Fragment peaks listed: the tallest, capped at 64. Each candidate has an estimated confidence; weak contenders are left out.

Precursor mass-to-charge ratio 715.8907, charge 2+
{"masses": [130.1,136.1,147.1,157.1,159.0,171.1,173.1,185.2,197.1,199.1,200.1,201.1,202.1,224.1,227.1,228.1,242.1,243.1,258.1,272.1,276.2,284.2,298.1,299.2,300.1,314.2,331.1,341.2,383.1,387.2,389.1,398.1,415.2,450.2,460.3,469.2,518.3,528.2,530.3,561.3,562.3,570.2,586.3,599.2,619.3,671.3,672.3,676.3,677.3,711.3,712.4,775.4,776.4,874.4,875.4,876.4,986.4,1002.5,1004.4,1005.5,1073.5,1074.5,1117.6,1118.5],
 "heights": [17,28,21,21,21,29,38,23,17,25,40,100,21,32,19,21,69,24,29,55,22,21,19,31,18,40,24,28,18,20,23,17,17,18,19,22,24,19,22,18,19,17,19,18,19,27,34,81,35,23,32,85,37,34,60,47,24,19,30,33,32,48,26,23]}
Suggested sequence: AEILESLNTAIEK
Match confidence: confident
Other possibilities: none close
Bond coverage: 9 of 12
Protein match: Uncharacterized protein (Tery_0600, Q118N0)
Residues: 580-592
Order taken from the database: A1-E2, S6-N8
What each peak is: 147.1 is y1 +K; 276.2 is y2 +E; 389.1 is y3 +I; 460.3 is y4 +A; 561.3 is y5 +T; 875.4 is y8 +SLN; 1004.4 is y9 +E; 1117.6 is y10 +L; 201.1 is b2 +AE; 314.2 is b3 +I; 258.1 is y2-H2O; 986.4 is y9-H2O; 173.1 is a2; 528.2 is a5; 1118.5 is y10 13C

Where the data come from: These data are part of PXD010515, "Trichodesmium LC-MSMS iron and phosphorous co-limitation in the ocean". Taxon: Trichodesmium erythraeum IMS101. The peptides come from proteins digested with trypsin. Instrument | Orbitrap Fusion. Fragments were measured at unit resolution, so match them within 0.5 m/z.